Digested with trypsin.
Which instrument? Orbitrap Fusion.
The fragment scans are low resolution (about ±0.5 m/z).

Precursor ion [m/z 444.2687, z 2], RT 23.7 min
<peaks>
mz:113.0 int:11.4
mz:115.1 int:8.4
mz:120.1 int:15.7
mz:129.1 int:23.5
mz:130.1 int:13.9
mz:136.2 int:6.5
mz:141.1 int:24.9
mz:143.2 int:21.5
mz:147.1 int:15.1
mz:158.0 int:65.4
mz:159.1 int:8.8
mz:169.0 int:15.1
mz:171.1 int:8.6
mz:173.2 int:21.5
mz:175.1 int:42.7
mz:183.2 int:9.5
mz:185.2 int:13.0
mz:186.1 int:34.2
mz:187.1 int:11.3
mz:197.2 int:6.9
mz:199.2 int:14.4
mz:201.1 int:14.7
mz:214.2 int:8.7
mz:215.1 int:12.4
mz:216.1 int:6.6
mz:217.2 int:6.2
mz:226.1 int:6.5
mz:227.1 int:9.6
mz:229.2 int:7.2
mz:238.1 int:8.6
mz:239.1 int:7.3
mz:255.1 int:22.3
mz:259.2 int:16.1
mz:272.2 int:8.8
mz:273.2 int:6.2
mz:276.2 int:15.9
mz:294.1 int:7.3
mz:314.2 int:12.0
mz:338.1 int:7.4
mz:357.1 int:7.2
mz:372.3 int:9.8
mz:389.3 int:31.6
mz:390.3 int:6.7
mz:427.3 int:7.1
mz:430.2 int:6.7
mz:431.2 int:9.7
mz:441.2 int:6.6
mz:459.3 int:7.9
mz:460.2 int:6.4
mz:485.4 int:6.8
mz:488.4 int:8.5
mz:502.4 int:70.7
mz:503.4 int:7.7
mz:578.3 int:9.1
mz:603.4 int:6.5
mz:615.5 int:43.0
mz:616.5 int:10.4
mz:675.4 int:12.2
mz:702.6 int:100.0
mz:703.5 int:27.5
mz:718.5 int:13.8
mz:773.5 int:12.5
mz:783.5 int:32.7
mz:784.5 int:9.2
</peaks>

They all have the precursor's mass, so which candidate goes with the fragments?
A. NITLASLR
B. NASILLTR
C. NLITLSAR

The answer is B. Count the b and y ions that match: 2 for A, 9 for B and 2 for C.

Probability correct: 0.99
Peak identities: 175.1 -> y1; 276.2 -> y2; 389.3 -> y3; 502.4 -> y4; 615.5 -> y5; 702.6 -> y6; 773.5 -> y7; 186.1 -> b2; 259.2 -> y2-NH3; 372.3 -> y3-NH3; 485.4 -> y4-NH3; 169.0 -> b2-NH3; 255.1 -> b3-H2O; 158.0 -> a2; 390.3 -> y3 isotope; 503.4 -> y4 isotope; 616.5 -> y5 isotope; 703.5 -> y6 isotope